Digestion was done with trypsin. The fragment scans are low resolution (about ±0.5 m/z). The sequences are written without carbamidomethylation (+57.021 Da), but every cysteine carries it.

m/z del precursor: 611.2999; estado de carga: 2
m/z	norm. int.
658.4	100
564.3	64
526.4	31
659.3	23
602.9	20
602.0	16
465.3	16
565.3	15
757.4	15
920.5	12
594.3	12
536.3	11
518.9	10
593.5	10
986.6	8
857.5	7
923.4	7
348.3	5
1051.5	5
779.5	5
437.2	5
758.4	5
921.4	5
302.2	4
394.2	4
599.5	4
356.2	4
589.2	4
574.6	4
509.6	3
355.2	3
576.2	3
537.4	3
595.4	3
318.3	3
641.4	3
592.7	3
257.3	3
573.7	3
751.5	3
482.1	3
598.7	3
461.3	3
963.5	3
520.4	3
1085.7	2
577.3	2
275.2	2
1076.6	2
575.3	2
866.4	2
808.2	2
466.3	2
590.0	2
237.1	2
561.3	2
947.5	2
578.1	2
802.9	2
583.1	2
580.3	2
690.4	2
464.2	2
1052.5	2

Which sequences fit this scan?
1. AVMYVPGNDQK (confidence 99%)

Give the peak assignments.
275.2 (y(2)); 302.2 (b(3)); 437.2 (a(4)); 465.3 (b(4)); 466.3 (b(4) isotope); 526.4 (y(9)^2); 536.3 (a(5)); 561.3 (y(5)); 564.3 (b(5)); 565.3 (b(5) isotope); 641.4 (y(6)-NH3); 658.4 (y(6)); 659.3 (y(6) isotope); 757.4 (y(7)); 758.4 (y(7) isotope); 920.5 (y(8)); 921.4 (y(8) isotope); 947.5 (b(9)); 1051.5 (y(9)); 1052.5 (y(9) isotope)

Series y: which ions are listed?
y2, y5, y6, y7, y8 and y9.